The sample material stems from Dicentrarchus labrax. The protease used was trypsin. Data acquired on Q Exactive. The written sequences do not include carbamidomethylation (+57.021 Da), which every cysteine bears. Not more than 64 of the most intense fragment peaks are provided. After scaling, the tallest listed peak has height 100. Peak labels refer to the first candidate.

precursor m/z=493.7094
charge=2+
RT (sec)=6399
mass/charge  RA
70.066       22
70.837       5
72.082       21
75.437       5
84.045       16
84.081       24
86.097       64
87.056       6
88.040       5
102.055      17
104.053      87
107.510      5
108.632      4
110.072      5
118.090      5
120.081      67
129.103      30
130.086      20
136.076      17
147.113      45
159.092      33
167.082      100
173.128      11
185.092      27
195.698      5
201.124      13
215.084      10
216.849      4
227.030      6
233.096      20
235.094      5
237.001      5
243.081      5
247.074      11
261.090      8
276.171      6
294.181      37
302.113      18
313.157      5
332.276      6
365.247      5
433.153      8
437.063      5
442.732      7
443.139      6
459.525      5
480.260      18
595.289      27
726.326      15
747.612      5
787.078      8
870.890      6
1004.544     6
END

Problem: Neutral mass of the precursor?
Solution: Taking the proton mass 1.00728 off the m/z and then multiplying by 2 gives 985.404 Da.

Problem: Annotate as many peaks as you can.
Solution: 84.05 immonium E-H2O; 84.08 immonium K-NH3; 88.04 immonium D; 102.06 a1; 104.05 immonium M; 120.08 immonium F; 129.10 y1-H2O; 130.09 y1-NH3; 147.11 y1; 159.09 immonium W; 233.10 a2; 243.08 b2-H2O; 247.07 int. MD; 261.09 b2; 276.17 y2-H2O; 294.18 y2; 302.11 int. DW; 433.15 int. MDW; 480.26 y3; 595.29 y4; 726.33 y5

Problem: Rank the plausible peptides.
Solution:
1. EMMDWFK | 0.99

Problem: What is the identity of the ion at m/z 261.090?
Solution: What appears at m/z 261.090 is b2, namely the first 2 residues (EM), charge 1+.

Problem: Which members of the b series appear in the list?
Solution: b2.

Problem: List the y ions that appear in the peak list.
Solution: y1, y2, y3, y4 and y5.

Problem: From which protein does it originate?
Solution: Serine/threonine-protein phosphatase (ppp5c, A0A8C4EX01), residues 180 to 186.